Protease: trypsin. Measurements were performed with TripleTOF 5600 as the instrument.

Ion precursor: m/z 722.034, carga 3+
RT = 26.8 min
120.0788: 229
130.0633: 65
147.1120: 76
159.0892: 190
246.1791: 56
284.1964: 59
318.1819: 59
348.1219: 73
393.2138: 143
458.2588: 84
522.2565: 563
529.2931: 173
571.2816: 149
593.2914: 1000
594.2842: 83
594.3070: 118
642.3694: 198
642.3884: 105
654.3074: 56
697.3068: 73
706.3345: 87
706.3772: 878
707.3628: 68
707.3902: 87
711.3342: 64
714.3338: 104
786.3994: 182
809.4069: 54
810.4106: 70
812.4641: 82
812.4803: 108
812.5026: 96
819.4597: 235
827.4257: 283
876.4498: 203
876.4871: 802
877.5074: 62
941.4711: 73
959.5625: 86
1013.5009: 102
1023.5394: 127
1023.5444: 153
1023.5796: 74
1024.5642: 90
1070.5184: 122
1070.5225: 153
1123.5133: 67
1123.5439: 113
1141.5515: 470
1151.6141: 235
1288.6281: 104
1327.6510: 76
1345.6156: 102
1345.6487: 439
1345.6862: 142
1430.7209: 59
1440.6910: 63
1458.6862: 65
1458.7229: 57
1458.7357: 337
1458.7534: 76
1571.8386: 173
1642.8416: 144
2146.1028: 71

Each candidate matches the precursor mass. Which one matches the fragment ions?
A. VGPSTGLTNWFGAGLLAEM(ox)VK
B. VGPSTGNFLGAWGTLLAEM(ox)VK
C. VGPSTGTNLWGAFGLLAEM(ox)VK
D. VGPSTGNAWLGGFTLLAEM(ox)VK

C, sequence VGPSTGTNLWGAFGLLAEM(ox)VK.

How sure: 90%
Labelled peaks: [(120.0788, "immonium F"), (147.1120, "y1"), (159.0892, "immonium W"), (246.1791, "y2"), (284.1964, "int. GLL"), (318.1819, "int. FGL"), (348.1219, "int. AEM(ox)"), (393.2138, "y3"), (458.2588, "y4-CH4SO"), (522.2565, "y4"), (529.2931, "y5-CH4SO"), (593.2914, "y5"), (642.3884, "y6-CH4SO"), (697.3068, "b8-NH3"), (706.3772, "y6"), (707.3902, "y6 iso1"), (714.3338, "b8"), (809.4069, "b9-H2O"), (810.4106, "b9-NH3"), (812.4803, "y8-CH4SO"), (819.4597, "y7"), (827.4257, "b9"), (876.4871, "y8"), (959.5625, "y9-CH4SO"), (1013.5009, "b10"), (1023.5444, "y9"), (1024.5642, "y9 iso1"), (1070.5225, "b11"), (1123.5439, "b12-H2O"), (1141.5515, "b12"), (1151.6141, "y11"), (1288.6281, "b13"), (1327.6510, "b14-H2O"), (1345.6487, "b14"), (1430.7209, "a15"), (1440.6910, "b15-H2O"), (1458.7357, "b15"), (1571.8386, "b16"), (1642.8416, "b17")]